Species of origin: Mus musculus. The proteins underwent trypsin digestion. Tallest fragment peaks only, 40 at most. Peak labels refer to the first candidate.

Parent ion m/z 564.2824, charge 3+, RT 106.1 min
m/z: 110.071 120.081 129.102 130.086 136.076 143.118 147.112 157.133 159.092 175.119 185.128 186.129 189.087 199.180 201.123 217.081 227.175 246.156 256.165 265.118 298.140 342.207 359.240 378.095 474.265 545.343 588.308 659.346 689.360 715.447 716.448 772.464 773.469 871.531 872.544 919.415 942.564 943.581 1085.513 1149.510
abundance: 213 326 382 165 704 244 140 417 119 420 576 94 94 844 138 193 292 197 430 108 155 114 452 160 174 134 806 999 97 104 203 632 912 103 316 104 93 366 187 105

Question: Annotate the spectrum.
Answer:
y1 175.119
a2 199.180
b2 227.175
y2 246.156
b3 342.207
y3 359.240
int. DDM(+15.99) 378.095
y4 474.265
y5 588.308
y6 659.346
b8 919.415
b10-H2O 1085.513
y10 1149.510

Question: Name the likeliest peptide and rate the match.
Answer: LLDTVDDM(+15.99)LANDIAR
Conf.: 99%
Likely co-fragmented peptide: ALAVGGLGSIIR [z=2] - b2 185.128, b3 256.165, y5 545.343, y7 715.447, y8 772.464, y9 871.531